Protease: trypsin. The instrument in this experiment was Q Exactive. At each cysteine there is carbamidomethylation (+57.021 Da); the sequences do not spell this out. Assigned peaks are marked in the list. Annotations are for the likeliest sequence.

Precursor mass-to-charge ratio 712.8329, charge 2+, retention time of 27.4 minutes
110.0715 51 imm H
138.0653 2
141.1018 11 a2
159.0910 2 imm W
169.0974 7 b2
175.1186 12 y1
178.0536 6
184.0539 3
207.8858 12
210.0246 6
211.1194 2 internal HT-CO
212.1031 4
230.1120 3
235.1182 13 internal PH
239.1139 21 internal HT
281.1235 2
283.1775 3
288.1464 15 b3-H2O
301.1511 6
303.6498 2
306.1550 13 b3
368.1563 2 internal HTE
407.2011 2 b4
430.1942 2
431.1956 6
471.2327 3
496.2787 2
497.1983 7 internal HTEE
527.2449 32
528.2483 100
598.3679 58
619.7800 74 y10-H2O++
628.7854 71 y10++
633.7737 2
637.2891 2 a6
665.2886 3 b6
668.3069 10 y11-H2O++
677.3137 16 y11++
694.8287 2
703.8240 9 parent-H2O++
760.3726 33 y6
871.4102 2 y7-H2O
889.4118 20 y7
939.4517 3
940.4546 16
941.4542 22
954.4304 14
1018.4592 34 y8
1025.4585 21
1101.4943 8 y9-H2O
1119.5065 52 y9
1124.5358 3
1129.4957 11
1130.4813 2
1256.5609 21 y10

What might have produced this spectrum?
APHTEEPTNWSR
Probability: 0.99
Close rivals: none found

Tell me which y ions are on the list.
y1, y6, y7, y8, y9, y10 and y11.